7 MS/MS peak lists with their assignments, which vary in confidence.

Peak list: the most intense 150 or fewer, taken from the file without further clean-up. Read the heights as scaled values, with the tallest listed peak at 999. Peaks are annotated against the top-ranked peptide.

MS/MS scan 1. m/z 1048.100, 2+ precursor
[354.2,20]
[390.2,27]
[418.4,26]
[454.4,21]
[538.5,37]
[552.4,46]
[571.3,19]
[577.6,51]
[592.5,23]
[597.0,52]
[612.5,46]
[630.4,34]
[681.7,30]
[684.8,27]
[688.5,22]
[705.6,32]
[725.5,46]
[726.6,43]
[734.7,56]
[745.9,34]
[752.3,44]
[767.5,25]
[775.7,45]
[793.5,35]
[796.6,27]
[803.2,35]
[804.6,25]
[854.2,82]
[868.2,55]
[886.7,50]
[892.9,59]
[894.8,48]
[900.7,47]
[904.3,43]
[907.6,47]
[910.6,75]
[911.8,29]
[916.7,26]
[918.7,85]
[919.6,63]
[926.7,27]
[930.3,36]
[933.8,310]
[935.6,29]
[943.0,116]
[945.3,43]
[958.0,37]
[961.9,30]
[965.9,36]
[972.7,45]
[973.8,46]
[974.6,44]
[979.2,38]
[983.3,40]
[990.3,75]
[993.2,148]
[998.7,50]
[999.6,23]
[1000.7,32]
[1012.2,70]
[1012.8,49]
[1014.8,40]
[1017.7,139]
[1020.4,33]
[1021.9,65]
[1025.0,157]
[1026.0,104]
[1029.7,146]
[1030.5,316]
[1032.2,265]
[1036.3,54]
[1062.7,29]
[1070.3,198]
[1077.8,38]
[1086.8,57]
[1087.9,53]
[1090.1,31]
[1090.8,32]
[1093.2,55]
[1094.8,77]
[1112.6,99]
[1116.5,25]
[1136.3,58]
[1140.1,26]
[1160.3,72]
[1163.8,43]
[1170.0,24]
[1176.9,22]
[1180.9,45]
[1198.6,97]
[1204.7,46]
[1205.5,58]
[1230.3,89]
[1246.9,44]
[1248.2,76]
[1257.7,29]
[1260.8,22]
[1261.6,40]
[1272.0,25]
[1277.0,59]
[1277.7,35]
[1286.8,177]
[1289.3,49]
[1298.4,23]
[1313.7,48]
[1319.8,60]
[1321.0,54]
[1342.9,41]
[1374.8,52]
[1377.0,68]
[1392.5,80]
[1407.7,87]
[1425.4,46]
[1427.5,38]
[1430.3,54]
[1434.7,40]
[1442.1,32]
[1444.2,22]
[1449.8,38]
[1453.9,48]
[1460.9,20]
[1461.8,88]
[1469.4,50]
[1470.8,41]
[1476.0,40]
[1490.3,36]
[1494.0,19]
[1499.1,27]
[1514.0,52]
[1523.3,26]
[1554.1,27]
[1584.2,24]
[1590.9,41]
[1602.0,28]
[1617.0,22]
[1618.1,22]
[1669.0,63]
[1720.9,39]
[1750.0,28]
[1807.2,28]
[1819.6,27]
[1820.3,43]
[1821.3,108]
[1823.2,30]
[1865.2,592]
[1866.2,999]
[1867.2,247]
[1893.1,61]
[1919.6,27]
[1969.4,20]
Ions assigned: none
Sequence: not identified

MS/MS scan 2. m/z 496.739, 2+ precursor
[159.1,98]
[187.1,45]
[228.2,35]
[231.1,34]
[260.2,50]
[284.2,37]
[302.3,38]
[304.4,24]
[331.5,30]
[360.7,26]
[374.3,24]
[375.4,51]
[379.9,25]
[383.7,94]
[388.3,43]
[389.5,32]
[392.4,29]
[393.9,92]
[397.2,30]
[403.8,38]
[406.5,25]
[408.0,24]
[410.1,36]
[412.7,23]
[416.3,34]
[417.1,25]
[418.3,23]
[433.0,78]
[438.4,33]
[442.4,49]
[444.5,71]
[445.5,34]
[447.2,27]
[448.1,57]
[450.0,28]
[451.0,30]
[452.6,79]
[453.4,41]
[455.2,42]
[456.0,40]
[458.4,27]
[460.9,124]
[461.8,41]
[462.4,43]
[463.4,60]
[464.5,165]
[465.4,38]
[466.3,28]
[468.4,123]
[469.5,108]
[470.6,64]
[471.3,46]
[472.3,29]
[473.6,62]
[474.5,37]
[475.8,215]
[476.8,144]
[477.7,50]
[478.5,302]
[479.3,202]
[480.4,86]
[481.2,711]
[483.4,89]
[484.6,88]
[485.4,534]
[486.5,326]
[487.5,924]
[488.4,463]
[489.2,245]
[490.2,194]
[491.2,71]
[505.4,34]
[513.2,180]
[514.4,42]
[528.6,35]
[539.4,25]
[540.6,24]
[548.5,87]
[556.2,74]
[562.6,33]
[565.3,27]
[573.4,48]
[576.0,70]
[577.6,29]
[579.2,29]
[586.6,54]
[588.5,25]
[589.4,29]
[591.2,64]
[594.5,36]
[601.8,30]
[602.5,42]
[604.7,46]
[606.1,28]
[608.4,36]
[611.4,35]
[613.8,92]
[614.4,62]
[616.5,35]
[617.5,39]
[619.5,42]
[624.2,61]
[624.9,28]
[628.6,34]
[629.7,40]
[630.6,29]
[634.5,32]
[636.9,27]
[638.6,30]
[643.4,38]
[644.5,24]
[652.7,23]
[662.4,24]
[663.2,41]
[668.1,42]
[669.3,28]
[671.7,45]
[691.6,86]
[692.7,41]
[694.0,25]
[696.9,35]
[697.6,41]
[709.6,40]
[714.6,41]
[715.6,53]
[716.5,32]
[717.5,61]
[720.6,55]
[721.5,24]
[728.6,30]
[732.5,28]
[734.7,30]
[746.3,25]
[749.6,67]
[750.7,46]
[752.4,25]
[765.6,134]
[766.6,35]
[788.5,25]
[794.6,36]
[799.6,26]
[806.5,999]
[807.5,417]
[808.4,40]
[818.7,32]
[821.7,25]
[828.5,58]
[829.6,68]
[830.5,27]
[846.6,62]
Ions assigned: 806.5 = y7; 487.5 = parent-H2O^2; 807.5 = y7 M+1; 513.2 = b5-H2O; 159.1 = a2; 691.6 = y6; 260.2 = y2; 187.1 = b2; 514.4 = b5-H2O M+1; 692.7 = y6 M+1; 284.2 = b3-H2O
Sequence: SVDNDMALK
P(correct): 25%
Not ruled out: WDSSWRR 25%

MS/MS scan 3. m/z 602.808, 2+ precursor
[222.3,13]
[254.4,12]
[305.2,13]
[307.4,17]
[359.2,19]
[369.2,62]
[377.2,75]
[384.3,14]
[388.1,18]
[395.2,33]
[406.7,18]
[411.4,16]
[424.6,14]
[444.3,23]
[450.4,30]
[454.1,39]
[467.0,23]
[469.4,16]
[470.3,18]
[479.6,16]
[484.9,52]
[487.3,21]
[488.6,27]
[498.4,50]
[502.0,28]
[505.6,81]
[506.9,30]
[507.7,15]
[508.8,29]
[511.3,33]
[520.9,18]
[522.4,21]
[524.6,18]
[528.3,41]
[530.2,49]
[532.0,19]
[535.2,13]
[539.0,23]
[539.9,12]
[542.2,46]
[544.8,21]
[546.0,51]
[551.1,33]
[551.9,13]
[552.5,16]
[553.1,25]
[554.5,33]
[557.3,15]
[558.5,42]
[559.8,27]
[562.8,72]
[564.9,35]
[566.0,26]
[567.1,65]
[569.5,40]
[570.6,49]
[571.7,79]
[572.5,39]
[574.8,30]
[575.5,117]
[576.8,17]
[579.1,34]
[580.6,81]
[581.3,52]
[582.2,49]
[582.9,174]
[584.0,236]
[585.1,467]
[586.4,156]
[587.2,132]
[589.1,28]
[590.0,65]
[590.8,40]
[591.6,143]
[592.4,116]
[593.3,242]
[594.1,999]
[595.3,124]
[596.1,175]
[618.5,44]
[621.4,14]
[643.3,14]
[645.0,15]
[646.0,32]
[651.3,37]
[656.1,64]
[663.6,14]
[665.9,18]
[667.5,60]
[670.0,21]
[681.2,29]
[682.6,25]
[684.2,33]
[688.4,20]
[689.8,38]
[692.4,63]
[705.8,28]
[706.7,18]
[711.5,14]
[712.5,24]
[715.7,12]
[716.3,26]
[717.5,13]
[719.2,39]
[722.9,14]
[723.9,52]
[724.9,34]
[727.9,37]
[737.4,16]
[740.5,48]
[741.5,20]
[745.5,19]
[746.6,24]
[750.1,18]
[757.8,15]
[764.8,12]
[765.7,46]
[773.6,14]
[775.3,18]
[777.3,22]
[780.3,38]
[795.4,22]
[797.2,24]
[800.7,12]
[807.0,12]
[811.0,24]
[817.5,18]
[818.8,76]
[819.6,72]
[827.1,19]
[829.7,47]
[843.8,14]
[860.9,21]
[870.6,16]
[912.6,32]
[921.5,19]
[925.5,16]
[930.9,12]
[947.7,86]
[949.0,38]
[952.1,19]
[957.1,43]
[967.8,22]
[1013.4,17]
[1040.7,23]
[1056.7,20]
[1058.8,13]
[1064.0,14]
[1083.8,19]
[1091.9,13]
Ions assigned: 594.1 = parent-H2O^2; 947.7 = y8; 505.6 = y4; 498.4 = b4-H2O; 829.7 = b7; 618.5 = y5; 569.5 = b5-H2O; 682.6 = b6-H2O; 1040.7 = b9-H2O
Sequence: EKEEALEQTK
P(correct): 90%
Bonds covered: 4 of 9
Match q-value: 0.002

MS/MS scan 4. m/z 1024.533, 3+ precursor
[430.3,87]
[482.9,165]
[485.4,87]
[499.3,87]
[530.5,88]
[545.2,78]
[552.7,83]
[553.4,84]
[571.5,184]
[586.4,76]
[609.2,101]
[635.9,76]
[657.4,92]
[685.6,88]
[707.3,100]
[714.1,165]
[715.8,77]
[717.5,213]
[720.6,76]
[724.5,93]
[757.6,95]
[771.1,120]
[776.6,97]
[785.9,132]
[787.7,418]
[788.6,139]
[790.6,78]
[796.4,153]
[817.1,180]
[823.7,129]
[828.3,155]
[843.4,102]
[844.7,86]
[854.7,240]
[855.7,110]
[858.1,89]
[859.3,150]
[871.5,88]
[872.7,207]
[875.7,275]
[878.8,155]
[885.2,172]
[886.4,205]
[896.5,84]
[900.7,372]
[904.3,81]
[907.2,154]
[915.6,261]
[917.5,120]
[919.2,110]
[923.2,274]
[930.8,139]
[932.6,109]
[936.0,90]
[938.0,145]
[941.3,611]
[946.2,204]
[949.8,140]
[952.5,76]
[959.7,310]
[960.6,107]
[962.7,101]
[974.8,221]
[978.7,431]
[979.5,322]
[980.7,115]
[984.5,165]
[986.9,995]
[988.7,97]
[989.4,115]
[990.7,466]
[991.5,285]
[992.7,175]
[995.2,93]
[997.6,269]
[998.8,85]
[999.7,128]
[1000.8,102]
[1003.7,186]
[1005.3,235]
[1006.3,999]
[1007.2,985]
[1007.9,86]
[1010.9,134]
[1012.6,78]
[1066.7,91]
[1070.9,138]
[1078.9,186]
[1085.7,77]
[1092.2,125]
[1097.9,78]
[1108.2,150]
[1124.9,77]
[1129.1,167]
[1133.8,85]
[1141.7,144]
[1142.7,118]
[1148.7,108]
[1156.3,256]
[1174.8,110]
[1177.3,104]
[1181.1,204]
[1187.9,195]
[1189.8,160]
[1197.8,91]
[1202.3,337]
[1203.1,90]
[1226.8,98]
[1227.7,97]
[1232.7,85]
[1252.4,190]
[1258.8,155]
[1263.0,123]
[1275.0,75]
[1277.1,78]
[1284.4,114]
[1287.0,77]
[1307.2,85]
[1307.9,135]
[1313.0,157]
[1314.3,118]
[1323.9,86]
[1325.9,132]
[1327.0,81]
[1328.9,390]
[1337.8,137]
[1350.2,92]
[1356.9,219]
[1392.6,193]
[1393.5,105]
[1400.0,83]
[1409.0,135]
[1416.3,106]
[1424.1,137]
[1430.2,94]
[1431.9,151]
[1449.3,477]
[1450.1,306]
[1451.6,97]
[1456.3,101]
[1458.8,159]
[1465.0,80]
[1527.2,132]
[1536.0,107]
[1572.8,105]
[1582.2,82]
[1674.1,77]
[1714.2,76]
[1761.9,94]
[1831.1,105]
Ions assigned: none
Sequence: unassigned

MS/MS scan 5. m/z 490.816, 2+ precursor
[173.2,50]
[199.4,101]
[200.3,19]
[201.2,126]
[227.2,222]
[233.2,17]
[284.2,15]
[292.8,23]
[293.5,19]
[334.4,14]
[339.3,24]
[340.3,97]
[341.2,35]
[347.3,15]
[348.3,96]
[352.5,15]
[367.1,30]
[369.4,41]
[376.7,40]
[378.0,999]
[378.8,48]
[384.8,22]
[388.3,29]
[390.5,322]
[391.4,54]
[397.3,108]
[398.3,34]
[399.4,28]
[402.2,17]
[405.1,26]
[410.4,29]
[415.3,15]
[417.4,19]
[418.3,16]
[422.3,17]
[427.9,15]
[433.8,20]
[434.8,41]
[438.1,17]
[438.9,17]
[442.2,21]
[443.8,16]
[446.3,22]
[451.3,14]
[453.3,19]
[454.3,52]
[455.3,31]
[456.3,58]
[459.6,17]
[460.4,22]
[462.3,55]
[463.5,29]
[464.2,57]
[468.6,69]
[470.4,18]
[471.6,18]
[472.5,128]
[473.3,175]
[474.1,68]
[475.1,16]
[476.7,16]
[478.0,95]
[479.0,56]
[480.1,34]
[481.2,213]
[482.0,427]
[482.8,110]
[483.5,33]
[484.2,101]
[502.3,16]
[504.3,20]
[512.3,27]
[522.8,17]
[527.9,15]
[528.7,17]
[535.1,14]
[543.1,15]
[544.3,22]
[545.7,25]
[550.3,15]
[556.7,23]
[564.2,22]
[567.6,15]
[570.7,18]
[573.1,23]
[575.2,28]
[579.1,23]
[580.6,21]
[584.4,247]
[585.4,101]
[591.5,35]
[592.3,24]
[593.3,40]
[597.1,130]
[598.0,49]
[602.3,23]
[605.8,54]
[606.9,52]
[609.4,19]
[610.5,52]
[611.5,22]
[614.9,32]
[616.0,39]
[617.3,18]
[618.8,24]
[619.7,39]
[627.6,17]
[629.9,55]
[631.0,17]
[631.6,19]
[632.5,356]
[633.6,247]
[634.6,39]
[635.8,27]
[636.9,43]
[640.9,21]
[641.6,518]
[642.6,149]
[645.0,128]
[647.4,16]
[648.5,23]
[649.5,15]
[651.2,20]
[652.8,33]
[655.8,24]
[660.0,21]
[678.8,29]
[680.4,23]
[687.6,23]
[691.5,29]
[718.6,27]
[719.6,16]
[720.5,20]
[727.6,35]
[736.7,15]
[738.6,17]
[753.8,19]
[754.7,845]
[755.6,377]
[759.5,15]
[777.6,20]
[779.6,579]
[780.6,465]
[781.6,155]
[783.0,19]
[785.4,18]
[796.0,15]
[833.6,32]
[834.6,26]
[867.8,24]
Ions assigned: 378.0 = y7^2; 754.7 = y7; 641.6 = y6; 482.0 = parent-H2O^2; 755.6 = y7 M+1; 584.4 = y5; 227.2 = b2; 642.6 = y6 M+1; 397.3 = b4; 199.4 = a2; 585.4 = y5 M+1; 340.3 = b3; 398.3 = b4 M+1; 388.3 = y3
Sequence: LLLGPVNVR
P(correct): 30%

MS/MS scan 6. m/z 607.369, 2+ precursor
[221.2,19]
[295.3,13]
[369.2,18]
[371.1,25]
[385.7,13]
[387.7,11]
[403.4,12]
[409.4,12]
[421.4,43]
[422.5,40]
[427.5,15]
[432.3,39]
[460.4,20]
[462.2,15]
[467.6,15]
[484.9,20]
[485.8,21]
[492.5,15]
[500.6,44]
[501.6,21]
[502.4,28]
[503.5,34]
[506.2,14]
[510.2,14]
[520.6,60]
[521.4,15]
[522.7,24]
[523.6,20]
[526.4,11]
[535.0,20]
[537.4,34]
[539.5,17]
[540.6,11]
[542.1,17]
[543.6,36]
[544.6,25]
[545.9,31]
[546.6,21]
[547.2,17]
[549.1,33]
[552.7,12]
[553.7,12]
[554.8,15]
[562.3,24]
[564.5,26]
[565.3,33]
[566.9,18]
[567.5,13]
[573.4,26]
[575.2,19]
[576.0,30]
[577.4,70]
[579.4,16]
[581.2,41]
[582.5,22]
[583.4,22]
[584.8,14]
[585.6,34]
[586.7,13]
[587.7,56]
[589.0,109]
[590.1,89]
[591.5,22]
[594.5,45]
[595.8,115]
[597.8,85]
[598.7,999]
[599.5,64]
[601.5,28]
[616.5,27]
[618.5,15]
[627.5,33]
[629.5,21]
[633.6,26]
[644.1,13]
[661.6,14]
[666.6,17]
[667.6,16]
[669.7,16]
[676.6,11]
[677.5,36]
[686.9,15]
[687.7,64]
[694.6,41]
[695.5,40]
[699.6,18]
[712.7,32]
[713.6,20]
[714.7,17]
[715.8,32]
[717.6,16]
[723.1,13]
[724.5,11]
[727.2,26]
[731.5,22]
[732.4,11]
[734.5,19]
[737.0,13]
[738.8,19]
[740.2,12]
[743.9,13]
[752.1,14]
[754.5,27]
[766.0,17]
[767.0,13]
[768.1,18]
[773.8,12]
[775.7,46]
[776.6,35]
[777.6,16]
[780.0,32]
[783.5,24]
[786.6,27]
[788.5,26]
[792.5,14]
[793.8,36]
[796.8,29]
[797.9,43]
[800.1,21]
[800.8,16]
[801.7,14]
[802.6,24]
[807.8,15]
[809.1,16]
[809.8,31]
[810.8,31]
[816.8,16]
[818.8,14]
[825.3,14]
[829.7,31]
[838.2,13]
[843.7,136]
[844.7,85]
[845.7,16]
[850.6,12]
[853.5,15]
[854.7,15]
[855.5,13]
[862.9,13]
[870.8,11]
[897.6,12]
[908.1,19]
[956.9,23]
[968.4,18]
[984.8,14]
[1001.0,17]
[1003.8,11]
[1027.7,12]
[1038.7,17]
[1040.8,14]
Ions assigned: 598.7 = parent-H2O^2; 843.7 = y7; 844.7 = y7 M+1; 520.6 = y4; 775.7 = b7-H2O; 421.4 = y3; 694.6 = b6; 793.8 = b7; 677.5 = b6-NH3; 503.5 = y4-NH3; 502.4 = y4-H2O; 616.5 = y5-NH3; 564.5 = b5-NH3; 633.6 = y5; 956.9 = y8
Sequence: QEIPIIVVFR
P(correct): 50%

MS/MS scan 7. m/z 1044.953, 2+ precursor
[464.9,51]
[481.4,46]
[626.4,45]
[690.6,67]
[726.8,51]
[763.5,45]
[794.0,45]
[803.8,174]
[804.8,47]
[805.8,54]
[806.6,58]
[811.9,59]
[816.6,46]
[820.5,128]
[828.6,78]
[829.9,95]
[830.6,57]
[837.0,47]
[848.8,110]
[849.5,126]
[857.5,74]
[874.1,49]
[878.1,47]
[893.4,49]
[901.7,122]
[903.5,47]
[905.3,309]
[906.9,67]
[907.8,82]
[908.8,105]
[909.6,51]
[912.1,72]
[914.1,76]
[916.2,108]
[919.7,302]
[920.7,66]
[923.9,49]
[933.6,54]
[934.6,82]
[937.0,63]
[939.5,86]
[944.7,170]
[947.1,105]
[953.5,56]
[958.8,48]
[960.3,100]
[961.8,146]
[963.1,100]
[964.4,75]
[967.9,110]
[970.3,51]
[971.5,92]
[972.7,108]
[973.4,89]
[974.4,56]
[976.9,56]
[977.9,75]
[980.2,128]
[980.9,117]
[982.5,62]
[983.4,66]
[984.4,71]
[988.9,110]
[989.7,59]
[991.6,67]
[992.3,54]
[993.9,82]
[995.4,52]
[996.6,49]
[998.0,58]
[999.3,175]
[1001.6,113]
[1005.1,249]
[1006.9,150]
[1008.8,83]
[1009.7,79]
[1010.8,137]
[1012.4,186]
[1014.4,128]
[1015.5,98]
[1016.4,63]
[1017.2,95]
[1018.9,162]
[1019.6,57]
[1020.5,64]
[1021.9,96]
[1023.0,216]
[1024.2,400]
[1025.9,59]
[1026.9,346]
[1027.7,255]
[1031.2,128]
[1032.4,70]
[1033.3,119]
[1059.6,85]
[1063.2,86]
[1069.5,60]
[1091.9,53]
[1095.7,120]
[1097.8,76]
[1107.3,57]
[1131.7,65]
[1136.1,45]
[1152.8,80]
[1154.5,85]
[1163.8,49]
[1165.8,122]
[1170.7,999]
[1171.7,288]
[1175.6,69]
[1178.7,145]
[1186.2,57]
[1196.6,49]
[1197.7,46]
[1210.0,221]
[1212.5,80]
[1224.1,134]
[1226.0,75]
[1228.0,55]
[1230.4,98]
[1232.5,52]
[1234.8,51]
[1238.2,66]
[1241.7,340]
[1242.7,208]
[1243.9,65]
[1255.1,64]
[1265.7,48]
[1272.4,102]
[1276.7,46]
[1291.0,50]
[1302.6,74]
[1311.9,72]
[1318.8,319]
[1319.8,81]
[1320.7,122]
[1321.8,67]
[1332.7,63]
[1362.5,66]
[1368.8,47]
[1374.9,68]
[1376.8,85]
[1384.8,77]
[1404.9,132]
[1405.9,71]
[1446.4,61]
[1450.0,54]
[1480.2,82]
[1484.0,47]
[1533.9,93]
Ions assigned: 1170.7 = y9; 1241.7 = y10; 919.7 = b8; 1171.7 = y9 M+1; 1404.9 = y11; 901.7 = b8-H2O; 1533.9 = y12; 1405.9 = y11 M+1; 920.7 = b8 M+1; 830.6 = b7-H2O
Sequence: LVDLDEYAPEDDM[Oxidation]YEQK
P(correct): 65%

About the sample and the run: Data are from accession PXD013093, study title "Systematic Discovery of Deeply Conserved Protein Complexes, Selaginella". The biological material was derived from Selaginella moellendorffii. Native extract in Tris/NaCl/NP40 buffer; SEC or triple-column ion exchange (PolyWax, PolyWax, PolyCAT) HPLC fractionation; SP3 or ultrafiltration buffer exchange, reduction/alkylation, trypsin digest, C18 desalting; 75 min data-dependent LC-MS/MS on Orbitrap Fusion/Lumos. Proteins were cut into peptides with trypsin. The experiment used Orbitrap Fusion Lumos as its mass spectrometer. The fragment scans are low resolution (about ±0.5 m/z).